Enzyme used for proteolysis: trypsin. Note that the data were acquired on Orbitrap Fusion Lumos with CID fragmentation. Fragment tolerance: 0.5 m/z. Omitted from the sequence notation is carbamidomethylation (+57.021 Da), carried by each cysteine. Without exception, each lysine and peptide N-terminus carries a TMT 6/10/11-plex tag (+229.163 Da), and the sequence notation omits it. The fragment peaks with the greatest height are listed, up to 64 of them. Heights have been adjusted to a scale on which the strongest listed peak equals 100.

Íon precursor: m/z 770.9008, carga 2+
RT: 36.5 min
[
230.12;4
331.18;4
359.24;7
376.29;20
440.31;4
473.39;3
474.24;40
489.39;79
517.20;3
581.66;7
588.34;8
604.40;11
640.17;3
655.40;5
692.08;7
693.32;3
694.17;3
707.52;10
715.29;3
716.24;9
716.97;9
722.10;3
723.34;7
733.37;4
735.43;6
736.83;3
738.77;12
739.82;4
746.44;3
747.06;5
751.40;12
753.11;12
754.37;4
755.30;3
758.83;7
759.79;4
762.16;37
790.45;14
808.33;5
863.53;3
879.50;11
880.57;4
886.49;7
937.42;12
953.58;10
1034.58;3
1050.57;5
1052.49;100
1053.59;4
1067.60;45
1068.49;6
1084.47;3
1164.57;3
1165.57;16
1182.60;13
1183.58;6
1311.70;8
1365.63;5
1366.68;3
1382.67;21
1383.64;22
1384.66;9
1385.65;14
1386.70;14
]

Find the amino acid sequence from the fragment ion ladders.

The uncharged mass of the precursor at m/z 770.9008 (2+) is 1539.787 Da.

y series, C-terminal residue first, counted from water plus a proton (19.018):
y1 376.29: +357.27 = K(+229.16)
y2 489.39: +113.10 = L/I
y3 604.40: +115.01 = D
y ion 790.45: +186.05 = a gap that could be W, or A + D, or E + G, or S + V
y ion 953.58: +163.13 = Y
y ion 1067.60: +114.02 = N
y ion 1182.60: +115.00 = D
The whole peptide (MH+) lies 358.19 above the last y ion, matching E with the terminal +229.16

Series: b; read from: N-terminus; start: a proton (1.007):
b2 474.24: +473.23 = a gap that could be D + E, or F + P, or L/I + M, or M(+15.99) + P, after taking off the terminal +229.16
b3 588.34: +114.10 = N
b4 751.40: +163.06 = Y
b5 808.33: +56.93 = G
b6 937.42: +129.09 = E
b7 1052.49: +115.07 = D
b8 1165.57: +113.08 = L/I
Step from the last b ion to MH+ less water: 357.21 = K(+229.16)

With a calculated mass of 1539.782 Da, EDNYGEDIK is the matched peptide. The ladders do not distinguish L from I.

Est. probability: 99%
Explained peaks: a1 at 331.18 | y1 at 376.29 | b2 at 474.24 | y2 at 489.39 | b3 at 588.34 | y3 at 604.40 | a4 at 723.34 | b4 at 751.40 | p-H2O 2+ at 762.16 | y5 at 790.45 | b5 at 808.33 | b6 at 937.42 | y6 at 953.58 | b7-H2O at 1034.58 | y7-NH3 at 1050.57 | b7 at 1052.49 | b7 iso1 at 1053.59 | y7 at 1067.60 | y7 iso1 at 1068.49 | y8-H2O at 1164.57 | b8 at 1165.57 | y8 at 1182.60 | y8 iso1 at 1183.58